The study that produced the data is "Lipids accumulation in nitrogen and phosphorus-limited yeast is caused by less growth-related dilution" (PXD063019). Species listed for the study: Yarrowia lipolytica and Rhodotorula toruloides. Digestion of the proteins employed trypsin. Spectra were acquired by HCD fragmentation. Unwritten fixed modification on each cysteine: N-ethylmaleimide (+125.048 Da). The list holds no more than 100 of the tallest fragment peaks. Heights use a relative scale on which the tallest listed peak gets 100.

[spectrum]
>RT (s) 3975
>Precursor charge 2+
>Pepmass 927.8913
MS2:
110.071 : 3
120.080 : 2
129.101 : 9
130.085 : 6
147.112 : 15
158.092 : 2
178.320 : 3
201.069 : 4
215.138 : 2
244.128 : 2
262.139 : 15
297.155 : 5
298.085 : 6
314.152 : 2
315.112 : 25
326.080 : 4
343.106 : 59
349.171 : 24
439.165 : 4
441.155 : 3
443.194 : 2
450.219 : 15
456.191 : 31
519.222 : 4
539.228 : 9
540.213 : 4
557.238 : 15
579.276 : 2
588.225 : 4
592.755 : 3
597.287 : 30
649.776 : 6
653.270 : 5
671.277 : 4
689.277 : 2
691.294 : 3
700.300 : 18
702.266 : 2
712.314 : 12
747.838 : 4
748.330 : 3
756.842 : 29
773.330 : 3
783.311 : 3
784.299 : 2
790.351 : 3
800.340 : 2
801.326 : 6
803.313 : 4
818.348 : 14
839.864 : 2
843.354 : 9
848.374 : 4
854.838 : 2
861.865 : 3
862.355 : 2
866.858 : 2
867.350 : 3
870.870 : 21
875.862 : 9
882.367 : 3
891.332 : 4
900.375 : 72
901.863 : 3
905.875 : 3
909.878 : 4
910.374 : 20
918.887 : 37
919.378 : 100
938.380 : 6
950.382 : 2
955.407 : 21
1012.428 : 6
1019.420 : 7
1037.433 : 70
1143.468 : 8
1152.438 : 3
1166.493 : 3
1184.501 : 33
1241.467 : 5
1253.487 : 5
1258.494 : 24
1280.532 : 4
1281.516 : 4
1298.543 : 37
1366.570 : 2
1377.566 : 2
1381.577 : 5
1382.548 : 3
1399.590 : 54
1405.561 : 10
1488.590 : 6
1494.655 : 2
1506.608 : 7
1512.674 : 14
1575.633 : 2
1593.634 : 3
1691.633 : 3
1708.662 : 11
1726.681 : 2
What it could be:
1. NCLTNFHGMDFTSDK - firm
Elemental formula: C79H115N21O27S2; Species: Rhodotorula toruloides; Residues the ladder does not order: none
Fragment matches:
m/z 110.071: immonium H
m/z 120.080: immonium F
m/z 129.101: y1-H2O+
m/z 130.085: y1-NH3+
m/z 147.112: y1+
m/z 215.138: int(LT)
m/z 244.128: y2-H2O+
m/z 262.139: y2+
m/z 315.112: a2+
m/z 326.080: b2-NH3+
m/z 343.106: b2+
m/z 349.171: y3+
m/z 439.165: b3-NH3+
m/z 441.155: int(HGMD)
m/z 443.194: int(CLT)
m/z 450.219: y4+
m/z 456.191: b3+
m/z 519.222: y9++
m/z 539.228: b4-H2O+
m/z 540.213: b4-NH3+
m/z 557.238: b4+
m/z 579.276: y5-H2O+
m/z 592.755: y10++
m/z 597.287: y5+
m/z 649.776: y11++
m/z 653.270: b5-H2O+
m/z 671.277: b5+
m/z 691.294: y12-H2O++
m/z 700.300: y12++
m/z 712.314: y6+
m/z 747.838: y13-H2O++
m/z 748.330: y13-NH3++
m/z 756.842: y13++
m/z 790.351: a6+
m/z 800.340: b6-H2O+
m/z 801.326: b6-NH3+
m/z 818.348: b6+
m/z 843.354: y7+
m/z 854.838: b14++
m/z 861.865: y14-H2O++
m/z 862.355: y14-NH3++
m/z 870.870: y14++
m/z 882.367: y8-H2O+
m/z 900.375: y8+
m/z 918.887: precursor-H2O++
m/z 919.378: precursor-NH3++
m/z 938.380: b7-NH3+
m/z 955.407: b7+
m/z 1012.428: b8+
m/z 1019.420: y9-H2O+
m/z 1037.433: y9+
m/z 1143.468: b9+
m/z 1166.493: y10-H2O+
m/z 1184.501: y10+
m/z 1241.467: b10-NH3+
m/z 1258.494: b10+
m/z 1280.532: y11-H2O+
m/z 1281.516: y11-NH3+
m/z 1298.543: y11+
m/z 1377.566: a11+
m/z 1381.577: y12-H2O+
m/z 1399.590: y12+
m/z 1405.561: b11+
m/z 1488.590: b12-H2O+
m/z 1494.655: y13-H2O+
m/z 1506.608: b12+
m/z 1512.674: y13+
m/z 1575.633: b13-H2O+
m/z 1593.634: b13+
m/z 1691.633: b14-NH3+
m/z 1708.662: b14+